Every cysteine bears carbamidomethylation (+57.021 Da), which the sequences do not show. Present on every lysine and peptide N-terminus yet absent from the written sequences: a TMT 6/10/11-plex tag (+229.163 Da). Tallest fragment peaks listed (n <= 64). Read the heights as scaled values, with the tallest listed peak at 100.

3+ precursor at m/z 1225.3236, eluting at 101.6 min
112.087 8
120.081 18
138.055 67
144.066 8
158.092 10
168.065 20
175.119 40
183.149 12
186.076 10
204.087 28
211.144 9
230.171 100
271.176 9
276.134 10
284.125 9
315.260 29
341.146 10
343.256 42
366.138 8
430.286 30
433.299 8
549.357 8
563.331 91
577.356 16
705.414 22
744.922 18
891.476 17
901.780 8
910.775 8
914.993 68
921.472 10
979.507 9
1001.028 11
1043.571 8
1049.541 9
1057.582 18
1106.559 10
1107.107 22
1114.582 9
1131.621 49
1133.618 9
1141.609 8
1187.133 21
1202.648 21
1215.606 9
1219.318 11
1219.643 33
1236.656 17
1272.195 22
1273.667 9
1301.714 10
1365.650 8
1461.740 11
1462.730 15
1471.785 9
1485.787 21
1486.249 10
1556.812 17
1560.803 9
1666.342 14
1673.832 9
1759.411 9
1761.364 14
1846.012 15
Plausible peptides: {"LSFQGESAGLLRPGADATLVCVAPLSGVDFQLR": "99%"}
Mods: only the fixed ones | Calculated mass: 3672.9501 Da
Assigned peaks: cleaved tag (230.171); y4 (563.331); b16++ (914.993); y10 (1131.621); b1 (343.256); y1 (175.119); b10 (1219.643); b2 (430.286); a1 (315.260); b20++ (1107.107); b4 (705.414); b23++ (1272.195); b21++ (1187.133); y11 (1202.648); imm F (120.081); b12++ (744.922); b19++ (1057.582); b6 (891.476); b22++ (1236.656); b3 (577.356); y17 (1846.012); y32++ (1666.342); internal-PL-CO (183.149); b18++ (1001.028); y13 (1461.740); prec-H2O+++ (1219.318); internal-PGAD (341.146); y8 (921.472); y12 (1301.714); y1-NH3 (158.092); b9 (1106.559); internal-FQ (276.134); b12-NH3 (1471.785); y10-NH3 (1114.582); b8 (1049.541); y2-NH3 (271.176); y14 (1560.803); internal-PL (211.144); imm R-NH3 (112.087); a3 (549.357)

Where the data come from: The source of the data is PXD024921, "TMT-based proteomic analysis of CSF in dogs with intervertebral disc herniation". The analysed material came from Canis lupus familiaris. The sample: material: cerebrospinal fluid; multiplexed groups: intervertebral disc herniation and healthy control, with pooled internal standard. The sample was digested using trypsin. Instrument: Q Exactive Plus.